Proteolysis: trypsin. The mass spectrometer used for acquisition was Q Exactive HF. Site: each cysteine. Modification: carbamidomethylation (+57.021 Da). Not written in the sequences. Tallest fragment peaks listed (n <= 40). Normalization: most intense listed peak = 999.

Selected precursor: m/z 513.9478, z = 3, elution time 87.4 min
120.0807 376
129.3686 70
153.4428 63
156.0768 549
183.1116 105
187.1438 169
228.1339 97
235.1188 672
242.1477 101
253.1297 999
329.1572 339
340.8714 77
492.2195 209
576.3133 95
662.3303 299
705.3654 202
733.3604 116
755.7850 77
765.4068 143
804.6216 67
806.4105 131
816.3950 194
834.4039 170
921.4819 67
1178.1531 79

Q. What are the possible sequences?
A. RGDYLGATIQVIPH - firm

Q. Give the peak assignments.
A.
156.08,y(1)+
228.13,int. QV
235.12,y(2)-H2O+
242.15,int. IQ
253.13,y(2)+
329.16,b(3)+
492.22,b(4)+
576.31,y(5)-NH3+
662.33,b(6)+
705.37,a(7)+
733.36,b(7)+
806.41,a(8)+
816.40,b(8)-H2O+
834.40,b(8)+

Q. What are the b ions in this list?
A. b3, b4, b6, b7 and b8.